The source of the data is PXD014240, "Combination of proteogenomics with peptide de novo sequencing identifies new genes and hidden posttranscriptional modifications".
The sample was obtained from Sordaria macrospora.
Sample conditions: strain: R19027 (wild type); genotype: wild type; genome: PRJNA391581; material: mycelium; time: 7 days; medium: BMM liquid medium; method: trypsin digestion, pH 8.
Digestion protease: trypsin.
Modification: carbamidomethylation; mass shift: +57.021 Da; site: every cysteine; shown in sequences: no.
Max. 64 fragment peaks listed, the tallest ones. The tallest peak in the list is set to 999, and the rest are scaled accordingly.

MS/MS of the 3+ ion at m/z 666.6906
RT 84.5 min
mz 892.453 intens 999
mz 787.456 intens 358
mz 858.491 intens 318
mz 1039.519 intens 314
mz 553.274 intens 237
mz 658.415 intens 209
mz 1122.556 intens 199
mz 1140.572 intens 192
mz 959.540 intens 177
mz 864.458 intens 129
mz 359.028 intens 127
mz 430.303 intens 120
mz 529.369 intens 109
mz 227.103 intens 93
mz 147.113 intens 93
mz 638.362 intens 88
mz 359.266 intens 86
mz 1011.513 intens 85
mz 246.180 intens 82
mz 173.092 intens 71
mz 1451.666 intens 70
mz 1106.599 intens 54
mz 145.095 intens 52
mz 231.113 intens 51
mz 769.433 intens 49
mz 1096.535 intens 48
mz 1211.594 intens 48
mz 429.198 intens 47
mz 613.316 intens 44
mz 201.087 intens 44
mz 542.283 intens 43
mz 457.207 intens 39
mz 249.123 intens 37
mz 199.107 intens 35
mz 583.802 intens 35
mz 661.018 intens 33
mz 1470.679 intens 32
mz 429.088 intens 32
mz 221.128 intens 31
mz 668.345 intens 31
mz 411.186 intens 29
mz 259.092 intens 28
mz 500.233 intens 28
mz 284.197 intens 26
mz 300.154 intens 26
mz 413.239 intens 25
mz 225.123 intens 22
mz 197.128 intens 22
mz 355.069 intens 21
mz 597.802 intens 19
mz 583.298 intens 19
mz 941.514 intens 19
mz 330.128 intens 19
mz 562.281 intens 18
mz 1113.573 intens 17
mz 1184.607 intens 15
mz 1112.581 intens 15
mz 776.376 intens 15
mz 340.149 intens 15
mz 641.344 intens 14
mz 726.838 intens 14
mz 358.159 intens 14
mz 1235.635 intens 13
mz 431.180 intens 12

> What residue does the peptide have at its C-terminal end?
Lysine [K].

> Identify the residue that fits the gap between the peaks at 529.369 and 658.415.
A difference of 129.046 is observed; it matches glutamate (E), residue mass 129.043.

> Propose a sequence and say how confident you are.
[-17.0265]-QLGDRLPEFTAEEVALVK (firm)

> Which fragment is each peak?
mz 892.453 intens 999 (b8)
mz 787.456 intens 358 (y7)
mz 858.491 intens 318 (y8)
mz 1039.519 intens 314 (b9)
mz 553.274 intens 237 (b5)
mz 658.415 intens 209 (y6)
mz 1122.556 intens 199 (b10-H2O)
mz 1140.572 intens 192 (b10)
mz 959.540 intens 177 (y9)
mz 864.458 intens 129 (a8)
mz 359.028 intens 127 (?)
mz 430.303 intens 120 (y4)
mz 529.369 intens 109 (y5)
mz 227.103 intens 93 (internal PE)
mz 147.113 intens 93 (y1)
mz 638.362 intens 88 (?)
mz 359.266 intens 86 (y3)
mz 1011.513 intens 85 (?)
mz 246.180 intens 82 (y2)
mz 173.092 intens 71 (internal TA)
mz 1451.666 intens 70 (b13-H2O)
mz 1106.599 intens 54 (y10)
mz 145.095 intens 52 (?)
mz 231.113 intens 51 (internal FT-H2O)
mz 769.433 intens 49 (?)
mz 1096.535 intens 48 (?)
mz 1211.594 intens 48 (b11)
mz 429.198 intens 47 (internal AEEV)
mz 613.316 intens 44 (?)
mz 201.087 intens 44 (internal AE)
mz 542.283 intens 43 (?)
mz 457.207 intens 39 (?)
mz 249.123 intens 37 (internal FT)
mz 199.107 intens 35 (internal PE-CO)
mz 583.802 intens 35 (?)
mz 661.018 intens 33 (p-NH3³⁺)
mz 1470.679 intens 32 (?)
mz 429.088 intens 32 (?)
mz 221.128 intens 31 (internal FT-CO)
mz 668.345 intens 31 (?)
mz 411.186 intens 29 (?)
mz 259.092 intens 28 (internal EE)
mz 500.233 intens 28 (?)
mz 284.197 intens 26 (internal VAL)
mz 300.154 intens 26 (internal EVA)
mz 413.239 intens 25 (internal EVAL)
mz 225.123 intens 22 (b2)
mz 197.128 intens 22 (a2)
mz 355.069 intens 21 (?)
mz 597.802 intens 19 (?)
mz 583.298 intens 19 (?)
mz 941.514 intens 19 (?)
mz 330.128 intens 19 (internal AEE)
mz 562.281 intens 18 (b10-NH3²⁺)
mz 1113.573 intens 17 (?)
mz 1184.607 intens 15 (?)
mz 1112.581 intens 15 (?)
mz 776.376 intens 15 (b14-NH3²⁺)
mz 340.149 intens 15 (internal EEV-H2O)
mz 641.344 intens 14 (?)
mz 726.838 intens 14 (b13-NH3²⁺)
mz 358.159 intens 14 (internal EEV)
mz 1235.635 intens 13 (y11)
mz 431.180 intens 12 (internal TAEE)

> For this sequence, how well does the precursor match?
The theoretical m/z is 666.6896, which gives an error of +1.5 ppm.

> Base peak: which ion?
The m/z 892.453 peak is b8, meaning the first 8 residues (QLGDRLPE), charge 1+.

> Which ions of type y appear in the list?
y1, y2, y3, y4, y5, y6, y7, y8, y9, y10 and y11.

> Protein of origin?
beta-glucosidase (SMACR_02293, A0A8S8ZHS7), residues 280 to 297.